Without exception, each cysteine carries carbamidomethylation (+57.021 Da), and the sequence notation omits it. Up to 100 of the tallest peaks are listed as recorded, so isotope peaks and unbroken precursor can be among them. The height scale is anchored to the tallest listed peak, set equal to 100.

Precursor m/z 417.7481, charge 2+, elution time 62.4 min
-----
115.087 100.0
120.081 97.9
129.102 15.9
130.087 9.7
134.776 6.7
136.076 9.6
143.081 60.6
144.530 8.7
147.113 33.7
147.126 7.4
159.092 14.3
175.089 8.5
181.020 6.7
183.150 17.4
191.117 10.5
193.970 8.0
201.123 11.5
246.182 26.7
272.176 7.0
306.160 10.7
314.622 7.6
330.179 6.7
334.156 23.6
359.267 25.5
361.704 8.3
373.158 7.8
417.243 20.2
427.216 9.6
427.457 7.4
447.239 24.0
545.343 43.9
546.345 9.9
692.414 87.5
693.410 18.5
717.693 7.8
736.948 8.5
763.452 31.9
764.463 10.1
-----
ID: AAFWLVK
Confidence: 0.99
Not ruled out: nothing close
PTMs: none
Chemical formula: C43H63N9O8
Error: +2.0 ppm
Intensity explained: 74%
Backbone bonds with an ion: 6 of 6
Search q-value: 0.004
Precursor neutral mass: 833.482 Da
Peptide ends: one end was not made by the enzyme
Residues whose order the peaks leave open: none
Interpreted peaks: y(1) (147.113); y(2) (246.182); y(3) (359.267); y(4) (545.343); y(5) (692.414); y(6) (763.452); b(2) (143.081); y(1)-H2O (129.102); y(1)-NH3 (130.087); a(2) (115.087); int(FW-CO) (306.160); int(FW) (334.156); int(FWL) (447.239); F immonium (120.081); W immonium (159.092); y(4)+i (546.345)

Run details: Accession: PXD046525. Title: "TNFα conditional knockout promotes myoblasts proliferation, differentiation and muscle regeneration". Biological source: Mus musculus. The sample: material: primary myoblasts; genotype: floxed control (Tnf flox); time: 2 days differentiation; extract: cytoplasmic protein fraction. The proteins underwent trypsin digestion. Instrument: Orbitrap Exploris 480 (fragmentation by HCD).